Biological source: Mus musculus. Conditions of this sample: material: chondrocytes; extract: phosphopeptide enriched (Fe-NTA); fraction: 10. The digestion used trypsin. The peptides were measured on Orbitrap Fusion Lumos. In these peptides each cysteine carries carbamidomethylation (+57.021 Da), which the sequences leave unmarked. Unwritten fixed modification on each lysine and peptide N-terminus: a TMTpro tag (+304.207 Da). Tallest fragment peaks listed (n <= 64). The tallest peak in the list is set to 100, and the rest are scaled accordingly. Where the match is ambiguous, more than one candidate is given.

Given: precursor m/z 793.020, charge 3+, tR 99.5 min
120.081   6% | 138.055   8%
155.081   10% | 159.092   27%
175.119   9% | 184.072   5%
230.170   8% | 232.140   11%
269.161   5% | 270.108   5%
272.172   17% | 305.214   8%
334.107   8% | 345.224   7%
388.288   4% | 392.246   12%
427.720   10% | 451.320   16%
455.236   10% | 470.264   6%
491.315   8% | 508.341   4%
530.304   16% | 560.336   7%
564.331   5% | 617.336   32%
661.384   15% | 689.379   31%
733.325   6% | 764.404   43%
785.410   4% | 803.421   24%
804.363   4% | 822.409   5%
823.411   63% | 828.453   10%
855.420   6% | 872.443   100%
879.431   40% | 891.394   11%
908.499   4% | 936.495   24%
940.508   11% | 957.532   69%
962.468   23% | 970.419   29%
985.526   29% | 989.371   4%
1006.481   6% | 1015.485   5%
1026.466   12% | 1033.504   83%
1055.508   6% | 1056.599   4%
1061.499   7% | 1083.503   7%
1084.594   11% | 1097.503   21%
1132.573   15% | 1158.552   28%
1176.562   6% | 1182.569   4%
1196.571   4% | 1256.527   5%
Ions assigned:
175.12 y1
232.14 y2
345.22 y3
530.30 y5
617.34 y6
764.40 y7
879.43 y8
1026.47 y9
1097.50 y10
1196.57 y11
392.25 b1
491.32 b2
962.47 y9-CH4SO
1033.50 y10-CH4SO
1132.57 y11-CH4SO
560.34 b3-H3PO4
689.38 b4-H3PO4
803.42 b5-H3PO4
970.42 b6-H3PO4
1083.50 b7-H3PO4
1182.57 b8-H3PO4
334.11 int. AM[+15.9949]D
120.08 F immonium
305.21 intact tag
Best match: SVS[+79.9663]ENS[+79.9663]LVAM[+15.9949]DFSGQIGR
How sure: 0.99
Other possibilities: none in contention
Molecular formula: C87[13C]7H156N24[15N]2O39P2S; Calculated mass: 2376.0394 Da; Matched intensity: 44%; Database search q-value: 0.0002; Species: Mus musculus; Neutral mass: 2376.038 Da